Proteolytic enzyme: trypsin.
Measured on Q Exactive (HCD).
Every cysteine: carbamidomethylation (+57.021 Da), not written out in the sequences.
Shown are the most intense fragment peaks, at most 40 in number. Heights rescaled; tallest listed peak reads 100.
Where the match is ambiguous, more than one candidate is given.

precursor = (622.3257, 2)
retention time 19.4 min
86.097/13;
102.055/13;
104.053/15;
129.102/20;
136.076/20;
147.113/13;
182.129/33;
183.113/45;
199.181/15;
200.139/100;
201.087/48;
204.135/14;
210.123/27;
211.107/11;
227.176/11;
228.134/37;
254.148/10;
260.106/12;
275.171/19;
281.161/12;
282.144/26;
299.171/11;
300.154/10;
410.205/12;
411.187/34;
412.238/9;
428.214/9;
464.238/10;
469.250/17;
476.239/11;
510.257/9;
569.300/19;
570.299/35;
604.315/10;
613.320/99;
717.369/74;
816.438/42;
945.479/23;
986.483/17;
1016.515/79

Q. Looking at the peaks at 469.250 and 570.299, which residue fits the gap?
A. For a gap of 101.049, the match is threonine (T), with residue mass 101.048.

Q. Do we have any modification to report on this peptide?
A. No reportable modification.

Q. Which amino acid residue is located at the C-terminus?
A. Lysine (K)

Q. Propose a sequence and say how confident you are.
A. QVAEVFTGHAGK, probability 0.99

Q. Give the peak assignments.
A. 200.14 [a2], 613.32 [precursor-H2O++], 1016.52 [y10], 717.37 [y7], 201.09 [AE internal], 816.44 [y8], 228.13 [b2], 570.30 [y6], 411.19 [b4-NH3], 210.12 [b2-H2O], 282.14 [b3-NH3], 945.48 [y9], 129.10 [y1-H2O], 275.17 [y3], 469.25 [y5], 204.14 [y2], 147.11 [y1], 102.06 [imm E], 410.21 [b4-H2O], 281.16 [b3-H2O], 211.11 [b2-NH3], 299.17 [b3], 476.24 [b9-H2O++], 464.24 [y9-H2O++], 300.15 [VAE internal], 428.21 [b4], 510.26 [b5-NH3]

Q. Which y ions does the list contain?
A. y1, y2, y3, y5, y6, y7, y8, y9 and y10.